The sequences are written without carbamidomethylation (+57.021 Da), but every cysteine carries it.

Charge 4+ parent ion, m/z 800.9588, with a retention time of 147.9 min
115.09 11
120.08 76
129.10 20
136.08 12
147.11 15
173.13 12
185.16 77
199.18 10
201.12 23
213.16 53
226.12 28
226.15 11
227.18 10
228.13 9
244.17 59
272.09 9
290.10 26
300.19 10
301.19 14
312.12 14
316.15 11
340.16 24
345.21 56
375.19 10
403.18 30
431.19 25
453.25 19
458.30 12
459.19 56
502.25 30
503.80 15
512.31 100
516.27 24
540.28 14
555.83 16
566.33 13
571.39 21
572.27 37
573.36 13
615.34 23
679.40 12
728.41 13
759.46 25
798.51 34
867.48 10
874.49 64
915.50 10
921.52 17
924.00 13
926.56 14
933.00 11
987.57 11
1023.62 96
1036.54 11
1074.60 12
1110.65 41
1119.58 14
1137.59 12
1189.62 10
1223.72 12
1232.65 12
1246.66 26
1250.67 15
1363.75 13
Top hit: VLSSDIISTNGVIHVIDTLLSPQNLLITPK
Certainty: very high
Theoretical neutral mass: 3199.8068 Da
Intensity explained: 65%
Bond coverage: 16 of 29
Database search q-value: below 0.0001
Source protein: Stabilin-2 (Stab2, Q8R4U0)
Location: 1712-1741
Measured neutral mass: 3199.806 Da
Fragment ions:
115.09 11 ?
120.08 76 ?
129.10 20 y1-H2O
136.08 12 ?
147.11 15 y1
173.13 12 int LS-CO
185.16 77 a2
199.18 10 int II-CO
201.12 23 int LS
213.16 53 b2
226.12 28 int PQ
226.15 11 y2-H2O
227.18 10 int II
228.13 9 int NL
244.17 59 y2
272.09 9 int SSD-H2O
290.10 26 int SSD
300.19 10 b3
301.19 14 ?
312.12 14 ?
316.15 11 int SDI
340.16 24 int PQN
345.21 56 y3
375.19 10 ?
403.18 30 int LSSD
431.19 25 ?
453.25 19 int PQNL
458.30 12 y4
459.19 56 ?
502.25 30 b5
503.80 15 y9-NH3(2+)
512.31 100 y9(2+)
516.27 24 ?
540.28 14 ?
555.83 16 y10(2+)
566.33 13 int PQNLL
571.39 21 y5
572.27 37 ?
573.36 13 ?
615.34 23 b6
679.40 12 ?
728.41 13 b7
759.46 25 ?
798.51 34 y7
867.48 10 ?
874.49 64 ?
915.50 10 ?
921.52 17 ?
924.00 13 b18-H2O(2+)
926.56 14 y8
933.00 11 b18(2+)
987.57 11 ?
1023.62 96 y9
1036.54 11 ?
1074.60 12 ?
1110.65 41 y10
1119.58 14 ?
1137.59 12 ?
1189.62 10 ?
1223.72 12 y11
1232.65 12 ?
1246.66 26 ?
1250.67 15 b24-NH3(2+)
1363.75 13 b26-NH3(2+)

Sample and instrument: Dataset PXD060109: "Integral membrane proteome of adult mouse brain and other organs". Sample organism: Mus musculus. Experimental condition: genotype: wild type; material: spleen; extract: integral membrane fraction (carbonate-extracted); time: adult. Enzyme: trypsin.